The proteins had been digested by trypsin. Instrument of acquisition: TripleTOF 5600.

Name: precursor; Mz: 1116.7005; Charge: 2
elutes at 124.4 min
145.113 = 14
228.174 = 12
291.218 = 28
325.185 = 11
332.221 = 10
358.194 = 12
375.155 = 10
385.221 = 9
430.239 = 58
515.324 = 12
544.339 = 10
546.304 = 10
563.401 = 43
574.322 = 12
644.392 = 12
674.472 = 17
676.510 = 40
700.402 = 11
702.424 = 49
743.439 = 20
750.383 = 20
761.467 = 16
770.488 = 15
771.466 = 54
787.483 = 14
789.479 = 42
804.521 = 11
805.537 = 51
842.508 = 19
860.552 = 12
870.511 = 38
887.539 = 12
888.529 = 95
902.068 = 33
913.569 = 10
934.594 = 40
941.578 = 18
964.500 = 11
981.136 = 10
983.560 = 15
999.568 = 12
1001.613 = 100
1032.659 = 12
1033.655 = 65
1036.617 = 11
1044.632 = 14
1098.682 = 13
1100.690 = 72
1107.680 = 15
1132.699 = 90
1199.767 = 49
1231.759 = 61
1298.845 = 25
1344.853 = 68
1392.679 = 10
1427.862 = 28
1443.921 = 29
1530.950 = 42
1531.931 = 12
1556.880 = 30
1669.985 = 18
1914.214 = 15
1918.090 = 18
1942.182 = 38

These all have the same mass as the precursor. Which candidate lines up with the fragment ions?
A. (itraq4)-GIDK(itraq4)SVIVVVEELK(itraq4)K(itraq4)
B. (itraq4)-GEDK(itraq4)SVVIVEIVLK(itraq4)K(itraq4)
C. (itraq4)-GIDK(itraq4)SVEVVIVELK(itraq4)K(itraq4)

It's A: (itraq4)-GIDK(itraq4)SVIVVVEELK(itraq4)K(itraq4).

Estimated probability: 99%
Matched peaks:
291.218 → y1+ +K(itraq4)
563.401 → y2+ +K(itraq4)
805.537 → y4+ +EL
934.594 → y5+ +E
1033.655 → y6+ +V
1132.699 → y7+ +V
1231.759 → y8+ +V
1344.853 → y9+ +I
1443.921 → y10+ +V
1530.950 → y11+ +S
902.068 → y12++ +K(itraq4)
430.239 → b3+ +(itraq4)-GID
702.424 → b4+ +K(itraq4)
789.479 → b5+ +S
888.529 → b6+ +V
1001.613 → b7+ +I
1100.690 → b8+ +V
1199.767 → b9+ +V
1298.845 → b10+ +V
1427.862 → b11+ +E
1556.880 → b12+ +E
1669.985 → b13+ +L
1942.182 → b14+ +K(itraq4)
771.466 → b5-H2O+
870.511 → b6-H2O+
761.467 → a5+
1107.680 → prec-H2O++
515.324 → int. ELK(itraq4)